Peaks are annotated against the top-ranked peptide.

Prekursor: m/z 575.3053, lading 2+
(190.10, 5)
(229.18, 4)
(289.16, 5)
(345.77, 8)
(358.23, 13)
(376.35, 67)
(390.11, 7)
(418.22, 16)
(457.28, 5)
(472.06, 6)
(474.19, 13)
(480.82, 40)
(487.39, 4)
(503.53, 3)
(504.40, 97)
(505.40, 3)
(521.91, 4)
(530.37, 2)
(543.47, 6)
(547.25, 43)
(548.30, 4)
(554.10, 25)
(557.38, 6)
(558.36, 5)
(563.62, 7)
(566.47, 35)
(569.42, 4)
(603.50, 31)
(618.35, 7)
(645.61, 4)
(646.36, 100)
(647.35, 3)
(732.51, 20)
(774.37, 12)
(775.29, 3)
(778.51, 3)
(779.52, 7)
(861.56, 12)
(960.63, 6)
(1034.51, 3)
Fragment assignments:
y1 +K[+229.1629] 376.35
y2 +Q 504.40
y3 +V 603.50
y4 +E 732.51
y5 +E 861.56
y6 +V 960.63
y6²⁺ 480.82
b1 +[+42.0106]-M[+15.9949] 190.10
b2 +V 289.16
b3 +E 418.22
b4 +E 547.25
b5 +V 646.36
b6 +Q 774.37
y2-NH3 487.39
a3 390.11
a5 618.35
prec-H2O²⁺ 566.47
y2 13C 505.40
b4 13C 548.30
b5 13C 647.35
b6 13C 775.29
Call: [+42.0106]-M[+15.9949]VEEVQK[+229.1629]
Est. probability: 99%
Mods: acetylation on the N-terminus, oxidation on M1 and a TMT 6/10/11-plex tag on K7; Mass error: +0.9 ppm; Matched intensity: 80%; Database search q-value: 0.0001; Organism: Homo sapiens; Precursor neutral mass: 1148.596 Da

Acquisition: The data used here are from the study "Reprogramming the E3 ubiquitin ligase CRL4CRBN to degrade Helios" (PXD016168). The sample originates from Homo sapiens. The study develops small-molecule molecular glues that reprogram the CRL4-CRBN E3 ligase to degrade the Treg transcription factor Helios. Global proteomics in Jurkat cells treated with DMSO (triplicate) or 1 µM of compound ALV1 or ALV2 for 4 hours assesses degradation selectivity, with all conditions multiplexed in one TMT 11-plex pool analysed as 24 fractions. Recorded for this sample: run type: fraction series; strain: Jurkat; material: cells; health: T-cell acute lymphoblastic leukemia cell line; time: 4 hours; tmt channels: vehicle (DMSO) x3, ALV1 1 µM, ALV2 1 µM; fraction: 14. The peptides come from proteins digested with trypsin. The measurements used Orbitrap Fusion Lumos as the mass spectrometer and CID for fragmentation. Low-resolution MS/MS; allow 0.5 m/z on fragment masses.